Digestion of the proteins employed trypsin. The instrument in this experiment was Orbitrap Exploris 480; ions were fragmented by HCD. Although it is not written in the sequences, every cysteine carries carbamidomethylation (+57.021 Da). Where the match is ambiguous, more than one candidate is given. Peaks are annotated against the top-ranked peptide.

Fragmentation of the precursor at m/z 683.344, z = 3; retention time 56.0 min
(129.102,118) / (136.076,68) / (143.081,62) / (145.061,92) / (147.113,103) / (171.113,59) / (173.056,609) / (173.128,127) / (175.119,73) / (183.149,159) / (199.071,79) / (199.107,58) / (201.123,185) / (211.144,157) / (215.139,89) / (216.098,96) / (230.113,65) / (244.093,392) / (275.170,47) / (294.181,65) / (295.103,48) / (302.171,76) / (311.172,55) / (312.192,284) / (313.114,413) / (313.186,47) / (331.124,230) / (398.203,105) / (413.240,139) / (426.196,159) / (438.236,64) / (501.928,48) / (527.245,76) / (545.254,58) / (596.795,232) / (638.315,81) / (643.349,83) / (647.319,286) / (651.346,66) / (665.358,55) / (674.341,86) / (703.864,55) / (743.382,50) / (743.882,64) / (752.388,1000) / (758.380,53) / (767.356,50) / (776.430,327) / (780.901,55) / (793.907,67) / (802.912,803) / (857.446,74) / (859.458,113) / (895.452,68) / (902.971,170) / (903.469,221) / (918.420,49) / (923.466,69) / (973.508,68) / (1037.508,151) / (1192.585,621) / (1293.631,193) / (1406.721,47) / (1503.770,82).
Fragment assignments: {"y1": 147.113, "y2": 275.170, "y3": 438.236, "y5": 638.315, "y6": 767.356, "y7": 895.452, "y10": 1192.585, "y10^2": 596.795, "y11": 1293.631, "y11^2": 647.319, "y12": 1406.721, "y12^2": 703.864, "y13": 1503.770, "y13^2": 752.388, "y14^2": 802.912, "y15^2": 859.458, "y16^2": 902.971, "b2": 173.056, "b3": 244.093, "b4": 331.124, "b6": 545.254, "y1-H2O": 129.102, "y13-H2O^2": 743.382, "y13-NH3^2": 743.882, "y14-H2O^2": 793.907, "b4-H2O": 313.114, "b5-H2O": 426.196, "b6-H2O": 527.245, "a2": 145.061, "a3": 216.098, "internal TP-CO": 171.113, "internal SI-CO": 173.128, "internal PI-CO": 183.149, "internal TP": 199.107, "internal SI": 201.123, "internal PI": 211.144, "internal IT": 215.139, "internal ITP-H2O": 294.181, "internal SIT": 302.171, "internal ITP": 312.192, "internal TPIT": 413.240, "imm(Y)": 136.076, "y16^2 13C": 903.469}
Peptide: DGASITPITPAEKEAEYQK
Confidence: secure
Calculated mass: 2047.0110 Da
Matched intensity: 83%
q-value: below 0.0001
Observed mass: 2047.010 Da
Residues whose order the peaks leave open: D1-G2, P10-E12, A15-E16
Likely also present: AASVNM[+15.9949]PYVIER (2+), giving b2 143.081, y1 175.119, b3 230.113, y6 776.430, y7 923.466, y8 1037.508